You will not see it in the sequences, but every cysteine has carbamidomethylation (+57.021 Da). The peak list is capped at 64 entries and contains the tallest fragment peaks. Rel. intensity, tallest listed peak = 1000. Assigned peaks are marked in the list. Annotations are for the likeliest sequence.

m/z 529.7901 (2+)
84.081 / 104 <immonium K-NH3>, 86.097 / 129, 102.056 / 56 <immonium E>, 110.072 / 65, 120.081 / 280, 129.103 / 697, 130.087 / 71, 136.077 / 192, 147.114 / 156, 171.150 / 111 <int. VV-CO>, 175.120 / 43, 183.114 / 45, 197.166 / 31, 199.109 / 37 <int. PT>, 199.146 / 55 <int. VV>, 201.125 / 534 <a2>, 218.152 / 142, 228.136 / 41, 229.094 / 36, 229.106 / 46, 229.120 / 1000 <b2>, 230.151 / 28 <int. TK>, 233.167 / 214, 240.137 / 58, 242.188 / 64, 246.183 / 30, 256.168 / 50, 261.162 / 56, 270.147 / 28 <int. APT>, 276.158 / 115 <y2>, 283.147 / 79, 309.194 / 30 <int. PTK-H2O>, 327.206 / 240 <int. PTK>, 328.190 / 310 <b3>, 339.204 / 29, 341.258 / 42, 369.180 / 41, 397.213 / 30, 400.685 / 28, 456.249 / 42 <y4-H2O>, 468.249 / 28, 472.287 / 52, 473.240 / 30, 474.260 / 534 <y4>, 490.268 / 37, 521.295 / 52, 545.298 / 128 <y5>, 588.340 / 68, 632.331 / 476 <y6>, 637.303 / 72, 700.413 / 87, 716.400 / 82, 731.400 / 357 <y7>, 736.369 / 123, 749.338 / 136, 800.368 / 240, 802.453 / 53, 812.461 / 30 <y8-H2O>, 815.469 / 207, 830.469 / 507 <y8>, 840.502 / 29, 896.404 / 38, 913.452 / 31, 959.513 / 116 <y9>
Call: VEVVSAPTKE
Estimated probability: 99%
Calculated monoisotopic mass: 1057.5655 Da | Error: +0.1 ppm | Intensity explained: 54% | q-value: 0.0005 | Neutral mass: 1057.566 Da

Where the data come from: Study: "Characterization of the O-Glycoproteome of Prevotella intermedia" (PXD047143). Derived from Prevotella intermedia ATCC 25611 = DSM 20706. Recorded for this sample: strain: ATCC 25611. Protease for the digest: trypsin. The mass spectrometer used for acquisition was Orbitrap Fusion Lumos.